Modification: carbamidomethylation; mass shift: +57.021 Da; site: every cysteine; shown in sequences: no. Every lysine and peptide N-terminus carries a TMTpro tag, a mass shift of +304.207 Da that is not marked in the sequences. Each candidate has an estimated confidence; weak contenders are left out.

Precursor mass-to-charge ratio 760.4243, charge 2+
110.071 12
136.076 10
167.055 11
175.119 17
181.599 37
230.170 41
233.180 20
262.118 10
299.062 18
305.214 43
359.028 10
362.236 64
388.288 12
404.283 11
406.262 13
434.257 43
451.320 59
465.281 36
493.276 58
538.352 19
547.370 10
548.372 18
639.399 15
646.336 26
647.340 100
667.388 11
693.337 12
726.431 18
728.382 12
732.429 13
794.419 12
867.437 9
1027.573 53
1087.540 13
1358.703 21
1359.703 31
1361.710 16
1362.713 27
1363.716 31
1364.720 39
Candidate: GMPGFSTSK 99%
Precursor mass error: -1.4 ppm | Matched intensity: 37% | Bonds covered: 6 of 8 | Protein: Isovaleryl-CoA dehydrogenase, mitochondrial (Ivd, Q9JHI5) | Residues: 231-239 | Species: Mus musculus | Measured neutral mass: 1518.834 Da | Stretches of unproven order: P3-F5
Annotation:
- y1 +K, 451.32
- y2 +S, 538.35
- y3 +T, 639.40
- y4 +S, 726.43
- y7 +PGF, 1027.57
- b1 +G, 362.24
- b2 +M, 493.28
- b5 +PGF, 794.42
- a2, 465.28
- intact tag, 305.21

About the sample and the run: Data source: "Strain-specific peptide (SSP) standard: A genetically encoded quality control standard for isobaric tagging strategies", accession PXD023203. Sample: Mus musculus. Experimental condition: material: liver; mixed channels: liver from 8 mouse strains (129S1/SvImJ, A/J, C57BL/6J, CAST/EiJ, NOD/ShiLtJ, NZO/HlLtJ, PWK/PhJ, WSB/EiJ). The enzyme used for digestion was trypsin. Run on Orbitrap Eclipse, fragmented with HCD.